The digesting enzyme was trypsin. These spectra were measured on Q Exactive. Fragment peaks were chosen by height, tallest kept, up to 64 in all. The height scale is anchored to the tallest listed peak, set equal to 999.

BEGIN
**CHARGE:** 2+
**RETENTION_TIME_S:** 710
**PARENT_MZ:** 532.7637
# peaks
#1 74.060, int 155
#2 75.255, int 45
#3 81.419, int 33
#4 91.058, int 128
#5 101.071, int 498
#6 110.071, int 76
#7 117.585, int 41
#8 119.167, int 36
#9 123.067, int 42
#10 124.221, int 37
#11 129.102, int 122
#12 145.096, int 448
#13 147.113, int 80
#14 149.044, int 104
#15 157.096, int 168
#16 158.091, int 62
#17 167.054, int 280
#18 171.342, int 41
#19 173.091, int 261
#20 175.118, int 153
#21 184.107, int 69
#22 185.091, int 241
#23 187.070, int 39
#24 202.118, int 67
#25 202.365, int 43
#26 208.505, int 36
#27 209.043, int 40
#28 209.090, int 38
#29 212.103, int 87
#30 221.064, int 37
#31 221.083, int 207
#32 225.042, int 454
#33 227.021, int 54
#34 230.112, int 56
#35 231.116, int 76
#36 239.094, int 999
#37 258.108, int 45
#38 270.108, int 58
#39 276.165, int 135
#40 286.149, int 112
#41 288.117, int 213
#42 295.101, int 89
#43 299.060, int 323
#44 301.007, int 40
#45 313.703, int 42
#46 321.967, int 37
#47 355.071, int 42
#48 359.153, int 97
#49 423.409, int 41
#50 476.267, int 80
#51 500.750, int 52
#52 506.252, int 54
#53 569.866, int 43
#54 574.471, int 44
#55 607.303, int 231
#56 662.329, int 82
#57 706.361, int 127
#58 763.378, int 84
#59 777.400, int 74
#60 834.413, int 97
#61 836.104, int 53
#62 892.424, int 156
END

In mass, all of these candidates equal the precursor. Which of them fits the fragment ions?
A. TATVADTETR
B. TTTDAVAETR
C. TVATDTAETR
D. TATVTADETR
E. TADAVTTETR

The answer is TADAVTTETR, option E.

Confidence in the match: near certain, 99%
Peak labels: 175.12 (y1), 276.17 (y2), 506.25 (y4), 607.30 (y5), 706.36 (y6), 777.40 (y7), 892.42 (y8), 173.09 (b2), 288.12 (b3), 359.15 (b4), 158.09 (y1-NH3), 270.11 (b3-H2O), 74.06 (a1), 145.10 (a2), 258.11 (int ADA)